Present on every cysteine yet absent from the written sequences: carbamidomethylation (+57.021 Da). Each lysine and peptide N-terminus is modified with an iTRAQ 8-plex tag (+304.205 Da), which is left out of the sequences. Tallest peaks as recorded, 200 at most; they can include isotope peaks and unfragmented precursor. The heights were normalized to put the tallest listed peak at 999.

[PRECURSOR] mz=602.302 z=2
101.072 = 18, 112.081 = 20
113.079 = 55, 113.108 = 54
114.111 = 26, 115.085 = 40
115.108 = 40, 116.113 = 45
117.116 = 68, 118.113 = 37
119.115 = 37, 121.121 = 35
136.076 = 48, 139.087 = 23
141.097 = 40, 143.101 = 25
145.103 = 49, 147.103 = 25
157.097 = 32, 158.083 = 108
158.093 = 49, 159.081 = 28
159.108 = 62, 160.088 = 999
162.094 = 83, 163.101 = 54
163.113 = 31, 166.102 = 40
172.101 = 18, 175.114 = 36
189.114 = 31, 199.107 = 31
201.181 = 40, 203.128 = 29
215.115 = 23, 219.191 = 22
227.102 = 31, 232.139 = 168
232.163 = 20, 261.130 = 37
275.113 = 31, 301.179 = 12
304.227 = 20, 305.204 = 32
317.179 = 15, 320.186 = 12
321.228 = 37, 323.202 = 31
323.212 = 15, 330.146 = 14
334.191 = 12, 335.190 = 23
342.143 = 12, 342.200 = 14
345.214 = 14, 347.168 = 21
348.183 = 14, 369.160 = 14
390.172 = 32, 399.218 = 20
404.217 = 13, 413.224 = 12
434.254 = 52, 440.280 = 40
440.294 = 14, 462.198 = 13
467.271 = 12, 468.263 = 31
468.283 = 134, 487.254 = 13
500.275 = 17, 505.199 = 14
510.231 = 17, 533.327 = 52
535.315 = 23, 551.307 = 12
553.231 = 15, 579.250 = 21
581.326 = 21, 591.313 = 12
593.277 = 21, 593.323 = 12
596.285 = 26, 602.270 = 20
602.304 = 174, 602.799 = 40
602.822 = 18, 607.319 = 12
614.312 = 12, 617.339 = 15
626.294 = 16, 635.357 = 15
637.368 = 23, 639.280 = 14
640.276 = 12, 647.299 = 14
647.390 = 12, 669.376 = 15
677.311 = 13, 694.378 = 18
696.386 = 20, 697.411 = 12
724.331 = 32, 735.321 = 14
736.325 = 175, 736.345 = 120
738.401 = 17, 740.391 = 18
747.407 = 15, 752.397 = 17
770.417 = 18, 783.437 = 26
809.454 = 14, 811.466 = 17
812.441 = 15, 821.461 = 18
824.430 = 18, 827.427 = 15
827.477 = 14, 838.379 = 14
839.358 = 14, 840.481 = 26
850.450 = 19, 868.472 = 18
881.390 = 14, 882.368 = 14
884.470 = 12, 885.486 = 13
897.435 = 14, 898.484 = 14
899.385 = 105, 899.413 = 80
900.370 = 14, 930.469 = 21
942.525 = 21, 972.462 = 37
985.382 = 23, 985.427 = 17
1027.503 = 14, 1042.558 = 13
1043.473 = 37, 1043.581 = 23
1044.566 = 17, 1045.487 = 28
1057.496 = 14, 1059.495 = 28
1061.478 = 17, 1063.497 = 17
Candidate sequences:
* YPEYDGR (prob. 98%)
Formula: C47[13C]7H78N13[15N]O17
Theoretical neutral mass: 1202.5875 Da
Intensity explained: 24%
Backbone bonds with an ion: 5 of 6
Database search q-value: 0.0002
Measured neutral mass: 1202.589 Da
Residues whose order the peaks leave open: G6-R7
Fragment matches: 232.139 is y2, 347.168 is y3, 510.231 is y4, 639.280 is y5, 736.325 is y6, 468.283 is b1, 694.378 is b3, 972.462 is b5, 158.093 is y1-NH3, 215.115 is y2-NH3, 330.146 is y3-NH3, 440.280 is a1, 602.304 is prec²⁺, 136.076 is imm(Y), 113.108 is tag reporter, 114.111 is tag reporter, 115.108 is tag reporter, 116.113 is tag reporter, 117.116 is tag reporter, 118.113 is tag reporter, 119.115 is tag reporter, 121.121 is tag reporter

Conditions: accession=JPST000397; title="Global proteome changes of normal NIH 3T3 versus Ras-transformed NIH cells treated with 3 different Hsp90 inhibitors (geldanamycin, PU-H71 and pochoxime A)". Taxon: Mus musculus. Recorded for this sample: material: cultured fibroblast cells; time: 24 h treatment; medium: DMEM with 10% fetal bovine serum; mixed in run: normal NIH-3T3 and Ras-transformed NIH-3T3 cells treated with vehicle (DMSO), geldanamycin, PU-H71 or pochoxime A. Enzyme used for proteolysis: trypsin. Instrument | TripleTOF 5600.